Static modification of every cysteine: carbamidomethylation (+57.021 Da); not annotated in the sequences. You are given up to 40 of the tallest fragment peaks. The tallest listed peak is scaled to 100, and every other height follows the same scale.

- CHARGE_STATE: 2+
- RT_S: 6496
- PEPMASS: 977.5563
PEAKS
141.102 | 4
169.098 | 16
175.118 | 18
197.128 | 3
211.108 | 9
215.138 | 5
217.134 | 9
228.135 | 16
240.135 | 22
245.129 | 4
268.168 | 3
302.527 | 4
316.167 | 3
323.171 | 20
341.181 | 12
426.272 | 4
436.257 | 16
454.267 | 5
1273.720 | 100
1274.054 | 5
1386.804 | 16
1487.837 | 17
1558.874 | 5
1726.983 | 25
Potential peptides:
1. VQPAATLPTTLLMLETVR | 0.90
PTMs: none; Formula: C87H152N22O26S; Calculated monoisotopic mass: 1953.0969 Da; Mass error: +0.6 ppm; Matched intensity: 80%; Cleavages seen: 6 of 17
Interpreted peaks:
- y1, 175.118
- y11, 1273.720
- y12, 1386.804
- y13, 1487.837
- y14, 1558.874
- y16, 1726.983
- b2, 228.135
- b2-NH3, 211.108
- internal PA-CO, 141.102
- internal PA, 169.098
- internal TL-H2O, 197.128
- internal TL, 215.138
- internal PAA, 240.135
- internal PAAT, 341.181
- internal PAATL, 454.267

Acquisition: Organism of origin: Microbacterium sp. The study examines the proteome of Microbacterium sp. HG3 exposed to 10 µM uranyl nitrate compared with unexposed control cultures. Samples were taken 30 min, 4 h and 24 h after exposure, and spectra were searched against a protein database derived from the strain's complete genome. The sample: strain: HG3. Enzymatic digestion was performed using trypsin. Note that the instrument was Q Exactive HF.